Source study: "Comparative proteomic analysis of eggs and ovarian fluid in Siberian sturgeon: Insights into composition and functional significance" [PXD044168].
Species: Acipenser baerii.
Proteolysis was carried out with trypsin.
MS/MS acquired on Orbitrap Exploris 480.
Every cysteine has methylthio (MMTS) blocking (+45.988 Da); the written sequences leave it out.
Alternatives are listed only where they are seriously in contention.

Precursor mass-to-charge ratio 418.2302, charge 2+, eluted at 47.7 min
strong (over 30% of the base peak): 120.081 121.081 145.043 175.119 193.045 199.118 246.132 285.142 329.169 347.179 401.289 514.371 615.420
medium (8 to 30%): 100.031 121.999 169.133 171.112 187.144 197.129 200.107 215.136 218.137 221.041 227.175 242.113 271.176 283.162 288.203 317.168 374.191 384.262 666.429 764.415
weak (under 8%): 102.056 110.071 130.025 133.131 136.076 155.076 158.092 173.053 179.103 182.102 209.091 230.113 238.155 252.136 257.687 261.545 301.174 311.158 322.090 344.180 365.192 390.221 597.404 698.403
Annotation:
175.119,y_1 +R
288.203,y_2 +L
401.289,y_3 +I
514.371,y_4 +I
257.687,y_4 2+
615.420,y_5 +T
764.415,y_6 +C
221.041,b_2 +AC
322.090,b_3 +T
158.092,y_1-NH3
271.176,y_2-NH3
384.262,y_3-NH3
597.404,y_5-H2O
193.045,a_2
Putative peptide: ACTIILR
Certainty: high
Modified residues: only the fixed ones | Chemical formula: C35H66N10O9S2 | Monoisotopic mass: 834.4456 Da | Share of listed intensity explained: 39% | Cleavages seen: 6 of 6 | Source protein: T-complex protein 1 subunit gamma (cct3, A0AAD8FUW3) | Protein positions: 370-376 | Neutral mass: 834.446 Da